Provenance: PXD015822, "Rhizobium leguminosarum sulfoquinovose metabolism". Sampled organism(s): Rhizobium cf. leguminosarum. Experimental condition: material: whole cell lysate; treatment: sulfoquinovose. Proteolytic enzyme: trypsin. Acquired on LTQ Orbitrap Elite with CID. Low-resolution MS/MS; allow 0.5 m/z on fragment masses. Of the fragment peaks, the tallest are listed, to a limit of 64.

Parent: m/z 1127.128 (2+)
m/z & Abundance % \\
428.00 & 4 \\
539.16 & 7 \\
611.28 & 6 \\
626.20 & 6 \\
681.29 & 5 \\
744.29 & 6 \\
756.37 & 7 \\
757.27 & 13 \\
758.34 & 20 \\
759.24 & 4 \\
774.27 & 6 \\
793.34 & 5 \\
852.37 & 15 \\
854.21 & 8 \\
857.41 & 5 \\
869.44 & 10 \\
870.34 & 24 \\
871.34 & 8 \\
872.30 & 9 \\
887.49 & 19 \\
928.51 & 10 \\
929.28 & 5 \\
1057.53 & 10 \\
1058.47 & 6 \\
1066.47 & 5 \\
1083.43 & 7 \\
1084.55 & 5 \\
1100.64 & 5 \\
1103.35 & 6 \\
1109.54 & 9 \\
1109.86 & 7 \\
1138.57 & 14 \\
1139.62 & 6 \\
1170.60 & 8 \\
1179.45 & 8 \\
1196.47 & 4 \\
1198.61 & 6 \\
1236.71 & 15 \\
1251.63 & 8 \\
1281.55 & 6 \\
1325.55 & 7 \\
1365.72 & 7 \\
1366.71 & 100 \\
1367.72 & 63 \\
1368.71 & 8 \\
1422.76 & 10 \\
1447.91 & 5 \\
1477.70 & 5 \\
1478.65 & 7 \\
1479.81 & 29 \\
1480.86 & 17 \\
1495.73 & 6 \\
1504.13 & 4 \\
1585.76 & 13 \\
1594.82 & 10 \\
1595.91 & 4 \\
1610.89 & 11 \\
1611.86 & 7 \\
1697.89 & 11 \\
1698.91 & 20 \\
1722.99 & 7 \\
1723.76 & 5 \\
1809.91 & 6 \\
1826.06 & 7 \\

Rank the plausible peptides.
{"LSNLQSMLPVLEAVVQSSKPL": "99%"}

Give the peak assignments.
1366.71 y13, 1367.72 y13 iso1, 1479.81 y14, 870.34 b8-NH3, 758.34 y7, 887.49 b8, 1480.86 y14 iso1, 757.27 b7-NH3, 1697.89 y16, 1610.89 y15, 928.51 y9, 1057.53 y10, 869.44 b8-H2O, 1594.82 b15, 1251.63 y12-H2O, 1170.60 y11, 871.34 b8-NH3 iso1, 1083.43 b10, 1826.06 y17, 1325.55 b12, 1722.99 b16, 539.16 b5-NH3, 1611.86 y15 iso1, 756.37 b7-H2O, 1478.65 b14-NH3, 1495.73 b14, 626.20 b6-NH3, 1809.91 b17, 1058.47 y10 iso1, 774.27 b7, 1066.47 b10-NH3, 1477.70 b14-H2O, 857.41 y8, 1084.55 b10 iso1, 759.24 y7 iso1, 1595.91 b15 iso1, 1196.47 b11